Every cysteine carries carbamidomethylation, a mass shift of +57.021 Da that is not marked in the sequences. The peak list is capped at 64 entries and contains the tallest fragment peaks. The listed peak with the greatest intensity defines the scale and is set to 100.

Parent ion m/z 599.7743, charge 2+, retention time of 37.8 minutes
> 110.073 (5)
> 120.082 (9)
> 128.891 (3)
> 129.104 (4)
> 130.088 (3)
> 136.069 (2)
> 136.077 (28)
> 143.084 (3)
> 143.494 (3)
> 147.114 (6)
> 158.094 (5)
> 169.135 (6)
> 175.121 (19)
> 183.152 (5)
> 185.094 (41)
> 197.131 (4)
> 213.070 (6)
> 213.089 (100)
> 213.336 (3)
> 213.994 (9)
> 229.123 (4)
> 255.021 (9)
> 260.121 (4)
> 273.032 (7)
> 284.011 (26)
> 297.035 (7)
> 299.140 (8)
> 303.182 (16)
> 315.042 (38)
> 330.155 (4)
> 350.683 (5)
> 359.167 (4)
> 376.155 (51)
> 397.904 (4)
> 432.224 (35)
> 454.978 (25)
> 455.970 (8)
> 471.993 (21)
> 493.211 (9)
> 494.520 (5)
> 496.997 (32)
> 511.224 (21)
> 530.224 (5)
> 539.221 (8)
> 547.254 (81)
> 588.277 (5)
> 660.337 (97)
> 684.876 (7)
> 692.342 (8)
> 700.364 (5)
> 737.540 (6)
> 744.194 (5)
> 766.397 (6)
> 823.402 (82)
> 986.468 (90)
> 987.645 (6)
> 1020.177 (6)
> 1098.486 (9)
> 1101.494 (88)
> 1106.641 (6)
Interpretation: PDYYLDEAGR (0.99)
Modifications: none
Molecular formula: C53H75N13O19
Theoretical neutral mass: 1197.5302 Da
Intensity explained: 68%
Source protein: Tumor necrosis factor receptor superfamily member 8 (TNFRSF8, P28908)
Position in protein: 246-255
Organism: Homo sapiens
Measured neutral mass: 1197.534 Da
Annotated peaks: 136.077 immonium Y | 158.094 y1-NH3 | 175.121 y1 | 185.094 a2 | 213.089 b2 | 229.123 internal LD | 303.182 y3 | 376.155 b3 | 432.224 y4 | 511.224 a4 | 530.224 y5-NH3 | 539.221 b4 | 547.254 y5 | 660.337 y6 | 823.402 y7 | 986.468 y8 | 1101.494 y9

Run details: This one is from Homo sapiens. Fragmentation technique: HCD.